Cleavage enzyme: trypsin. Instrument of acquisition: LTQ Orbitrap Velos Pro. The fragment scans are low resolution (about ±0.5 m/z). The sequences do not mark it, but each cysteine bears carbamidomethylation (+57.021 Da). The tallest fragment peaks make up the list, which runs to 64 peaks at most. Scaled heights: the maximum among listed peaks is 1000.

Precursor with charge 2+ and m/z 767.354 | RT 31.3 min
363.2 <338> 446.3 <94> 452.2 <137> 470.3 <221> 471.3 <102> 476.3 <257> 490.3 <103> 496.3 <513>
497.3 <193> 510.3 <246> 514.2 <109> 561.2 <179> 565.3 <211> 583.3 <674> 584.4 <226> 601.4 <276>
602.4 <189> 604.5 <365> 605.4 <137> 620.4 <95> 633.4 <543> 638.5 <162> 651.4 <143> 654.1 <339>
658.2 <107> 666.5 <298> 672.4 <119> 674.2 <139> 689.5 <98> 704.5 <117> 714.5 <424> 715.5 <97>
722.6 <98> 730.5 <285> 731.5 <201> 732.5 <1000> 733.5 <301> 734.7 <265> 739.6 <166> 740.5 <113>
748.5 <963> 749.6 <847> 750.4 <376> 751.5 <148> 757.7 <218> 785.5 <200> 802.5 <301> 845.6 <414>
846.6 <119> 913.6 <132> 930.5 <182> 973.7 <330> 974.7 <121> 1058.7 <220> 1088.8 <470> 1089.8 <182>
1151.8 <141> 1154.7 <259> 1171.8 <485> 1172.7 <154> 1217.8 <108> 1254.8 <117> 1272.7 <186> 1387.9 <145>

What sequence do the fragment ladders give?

At charge 2+, a precursor m/z of 767.354 gives a neutral mass of 1532.693 Da.

y series (read from the C-terminus; start 19.018, water plus a proton):
y 363.2: +344.2 = a stretch of undetermined residues
y 476.3: +113.1 = L/I
y 604.5: +128.2 = K/Q
y 732.5: +128.0 = K/Q
y 845.6: +113.1 = L/I
y 973.7: +128.1 = K/Q
y 1088.8: +115.1 = D
y 1217.8: +129.0 = E
Remaining mass between the last y ion and MH+: 315.9 = a gap consistent with C(+57.02) + R

b series, read from the N-terminus, beginning at a proton (1.007):
b 446.3: +445.3 = a stretch of undetermined residues
b 561.2: +114.9 = D
b 689.5: +128.3 = K/Q
b 802.5: +113.0 = L/I
b 930.5: +128.0 = K/Q
b 1058.7: +128.2 = K/Q
b 1171.8: +113.1 = L/I
b 1272.7: +100.9 = T
b 1387.9: +115.2 = D
Delta mass, final b ion to full peptide (MH+ minus water): 127.8 = K/Q

Putting the steps together: [gap 315.9]ED(K/Q)L(K/Q)(K/Q)LTD(K/Q). This is not a full sequence. Leu and Ile weigh the same, so both are written L.

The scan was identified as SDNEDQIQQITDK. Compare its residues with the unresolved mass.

Gap 315.9 -> SDN (316.102)
Total: 1532.695 Da calculated, 1532.693 Da from the precursor.

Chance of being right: 99%
Peak labels: y3 = 363.2 | b4 = 446.3 | y4 = 476.3 | b5 = 561.2 | y5 = 604.5 | y5 M+1 = 605.4 | y11^2 = 666.5 | b6-17 = 672.4 | b6 = 689.5 | y6 = 732.5 | y6 M+1 = 733.5 | b7-17 = 785.5 | b7 = 802.5 | y7 = 845.6 | y7 M+1 = 846.6 | b8-17 = 913.6 | b8 = 930.5 | y8 = 973.7 | y8 M+1 = 974.7 | b9 = 1058.7 | y9 = 1088.8 | y9 M+1 = 1089.8 | b10 = 1171.8 | b10 M+1 = 1172.7 | y10 = 1217.8 | b11-18 = 1254.8 | b11 = 1272.7 | b12 = 1387.9